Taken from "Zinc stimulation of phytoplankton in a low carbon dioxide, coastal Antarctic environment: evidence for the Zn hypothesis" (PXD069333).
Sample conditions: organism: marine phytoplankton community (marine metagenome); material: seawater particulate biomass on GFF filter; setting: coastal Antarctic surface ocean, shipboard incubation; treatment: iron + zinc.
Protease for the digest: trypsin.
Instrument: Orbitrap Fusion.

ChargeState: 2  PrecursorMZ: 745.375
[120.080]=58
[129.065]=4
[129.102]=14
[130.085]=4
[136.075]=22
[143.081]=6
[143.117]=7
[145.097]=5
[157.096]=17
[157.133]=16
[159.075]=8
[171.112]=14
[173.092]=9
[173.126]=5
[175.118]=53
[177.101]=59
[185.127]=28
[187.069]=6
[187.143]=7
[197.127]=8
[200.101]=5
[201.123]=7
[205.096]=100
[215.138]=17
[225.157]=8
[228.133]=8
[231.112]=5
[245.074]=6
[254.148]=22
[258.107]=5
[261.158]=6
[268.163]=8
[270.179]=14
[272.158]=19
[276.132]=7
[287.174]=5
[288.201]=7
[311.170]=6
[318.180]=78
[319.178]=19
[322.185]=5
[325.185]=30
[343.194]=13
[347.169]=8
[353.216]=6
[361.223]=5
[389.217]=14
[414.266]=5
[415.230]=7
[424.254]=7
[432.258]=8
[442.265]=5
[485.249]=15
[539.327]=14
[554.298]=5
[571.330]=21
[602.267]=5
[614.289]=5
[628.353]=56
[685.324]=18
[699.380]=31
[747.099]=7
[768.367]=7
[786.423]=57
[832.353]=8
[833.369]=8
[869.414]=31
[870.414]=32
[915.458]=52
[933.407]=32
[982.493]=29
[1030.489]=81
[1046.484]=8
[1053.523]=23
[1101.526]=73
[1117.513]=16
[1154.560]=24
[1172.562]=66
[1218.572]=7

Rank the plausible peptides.
GFLAADESAGPWLR
Estimated confidence: 99%
Other contenders: none

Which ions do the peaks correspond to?
120.080 (Imm-F), 129.065 (int(AG)), 143.081 (int(AA)), 157.133 (int(LA-CO)), 159.075 (int(SA)), 175.118 (y1), 177.101 (a2), 185.127 (int(LA)), 187.069 (int(AD)), 205.096 (b2), 245.074 (int(DE)), 258.107 (int(AAD)), 261.158 (int(FL)), 288.201 (y2), 318.180 (b3), 361.223 (a4), 389.217 (b4), 571.330 (y4), 628.353 (y5), 786.423 (y7), 915.458 (y8), 1030.489 (y9), 1101.526 (y10), 1154.560 (y11-H2O), 1172.562 (y11)

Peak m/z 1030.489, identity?
m/z 1030.489 is identified as y9, representing the last 9 residues (DESAGPWLR), charge 1+.

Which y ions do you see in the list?
y1, y2, y4, y5, y7, y8, y9, y10 and y11.

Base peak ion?
For m/z 205.096, the assignment is b2: the first 2 residues (GF), charge 1+.

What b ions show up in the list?
b2, b3 and b4.